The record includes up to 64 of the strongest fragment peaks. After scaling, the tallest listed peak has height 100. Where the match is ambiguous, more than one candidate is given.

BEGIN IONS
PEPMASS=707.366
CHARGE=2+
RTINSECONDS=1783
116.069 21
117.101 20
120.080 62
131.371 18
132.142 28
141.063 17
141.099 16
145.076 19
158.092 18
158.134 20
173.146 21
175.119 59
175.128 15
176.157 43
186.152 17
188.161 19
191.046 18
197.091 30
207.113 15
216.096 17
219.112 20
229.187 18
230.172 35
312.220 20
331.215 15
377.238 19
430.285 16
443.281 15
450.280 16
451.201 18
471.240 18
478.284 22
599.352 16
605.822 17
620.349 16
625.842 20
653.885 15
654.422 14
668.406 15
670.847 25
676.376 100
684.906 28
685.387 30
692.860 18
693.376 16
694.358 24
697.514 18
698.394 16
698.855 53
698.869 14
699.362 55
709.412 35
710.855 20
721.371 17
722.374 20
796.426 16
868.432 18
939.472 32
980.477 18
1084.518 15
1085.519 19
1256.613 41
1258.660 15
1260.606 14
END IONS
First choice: (+229.16)-TFNEFASNVR
P(correct): 99%
Not ruled out: none close
PTMs: a TMT 6/10/11-plex tag on the N-terminus
Calculated monoisotopic mass: 1412.7251 Da
Bond coverage: 6 of 9
Protein match: Uncharacterized protein (HaLaN_04179, A0A699YG58)
Stretches of unproven order: N3-E4, S7-V9
Peak identities: 120.080 (immonium F) | 175.119 (y1) | 699.362 (prec-NH3²⁺+i) | 698.855 (prec-NH3²⁺) | 939.472 (b6) | 478.284 (b2) | 868.432 (b5) | 158.092 (y1-NH3) | 721.371 (b4) | 693.376 (y6) | 331.215 (b1)

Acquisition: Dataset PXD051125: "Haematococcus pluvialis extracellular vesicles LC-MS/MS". The sample: organism: Haematococcus pluvialis; material: extracellular vesicles from culture medium; treatment: high light (350 µmol/m2/s) and sodium acetate (45 mM) stress; extract: exosome protein extraction kit, tryptic peptides; method: TMT labelling, HPLC fractionation, LC-MS/MS. Proteolytic enzyme: trypsin.